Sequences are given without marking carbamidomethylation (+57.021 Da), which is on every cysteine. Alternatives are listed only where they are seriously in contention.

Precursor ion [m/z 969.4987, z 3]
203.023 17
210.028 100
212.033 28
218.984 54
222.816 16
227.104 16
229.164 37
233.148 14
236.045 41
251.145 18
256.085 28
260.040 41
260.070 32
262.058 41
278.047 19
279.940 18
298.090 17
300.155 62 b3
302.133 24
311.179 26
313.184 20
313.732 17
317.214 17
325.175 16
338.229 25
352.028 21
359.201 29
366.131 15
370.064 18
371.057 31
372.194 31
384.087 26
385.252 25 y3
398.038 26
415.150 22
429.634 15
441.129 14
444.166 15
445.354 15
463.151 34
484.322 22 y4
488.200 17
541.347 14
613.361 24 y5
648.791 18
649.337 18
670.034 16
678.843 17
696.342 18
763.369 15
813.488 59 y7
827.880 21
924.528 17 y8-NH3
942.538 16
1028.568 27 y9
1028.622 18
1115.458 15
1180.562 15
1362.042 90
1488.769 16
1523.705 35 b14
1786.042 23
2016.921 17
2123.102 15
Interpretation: EGILMAVDHLDDVDEILSQSLEVIPR
Probability: 90%
Could also be: -
Modified residues: none; Theoretical neutral mass: 2905.4743 Da; Matched intensity: 16%; Backbone bonds with an ion: 7 of 25; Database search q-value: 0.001; Source protein: Acetyl-CoA carboxylase (ACC1, Q00955); Measured neutral mass: 2905.474 Da; Order taken from the database: E1-I3, L4-D14, E15-L17, S18-Q19, S20-L21, I24-R26

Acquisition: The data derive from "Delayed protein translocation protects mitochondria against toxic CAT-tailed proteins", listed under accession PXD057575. Sample organism: Saccharomyces cerevisiae. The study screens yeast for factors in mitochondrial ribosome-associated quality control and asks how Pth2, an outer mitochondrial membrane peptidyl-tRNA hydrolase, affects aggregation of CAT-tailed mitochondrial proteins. Sample details: material: cells; treatment: GFP-Trap pull-down of NS-mtGFP; medium: SLac-Ura with 0.5% galactose; time: 20 h growth; extract: on-bead tryptic digest. Digestion enzyme: trypsin. Recorded on impact II. Multiply charged fragments may be listed at their singly charged m/z, since the data were charge-deconvoluted.